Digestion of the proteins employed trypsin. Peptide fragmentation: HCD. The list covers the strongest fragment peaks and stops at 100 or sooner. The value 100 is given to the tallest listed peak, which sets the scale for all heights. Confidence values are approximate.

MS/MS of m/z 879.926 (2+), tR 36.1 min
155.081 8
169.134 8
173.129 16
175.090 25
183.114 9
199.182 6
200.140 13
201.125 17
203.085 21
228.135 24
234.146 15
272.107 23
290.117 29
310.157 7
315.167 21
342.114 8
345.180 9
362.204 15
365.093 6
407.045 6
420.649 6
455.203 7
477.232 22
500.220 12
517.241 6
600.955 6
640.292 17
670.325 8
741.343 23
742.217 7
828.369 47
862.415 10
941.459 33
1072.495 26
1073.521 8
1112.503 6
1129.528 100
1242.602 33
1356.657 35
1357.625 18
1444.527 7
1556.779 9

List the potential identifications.
AMSLNLGMLSTYDQSK, probability 99%

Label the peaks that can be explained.
int(SL-28) = 173.129, a2 = 175.090, int(SL-18) = 183.114, int(LN-28) = 200.140, int(SL) = 201.125, b2 = 203.085, int(LN) = 228.135, y2 = 234.146, b3-18 = 272.107, b3 = 290.117, int(SLN) = 315.167, y3-17 = 345.180, y3 = 362.204, y4 = 477.232, b5-17 = 500.220, b5 = 517.241, y5 = 640.292, b7-17 = 670.325, y6 = 741.343, y7 = 828.369, y8 = 941.459, y9 = 1072.495, y10-17 = 1112.503, y10 = 1129.528, y11 = 1242.602, y12 = 1356.657, y14 = 1556.779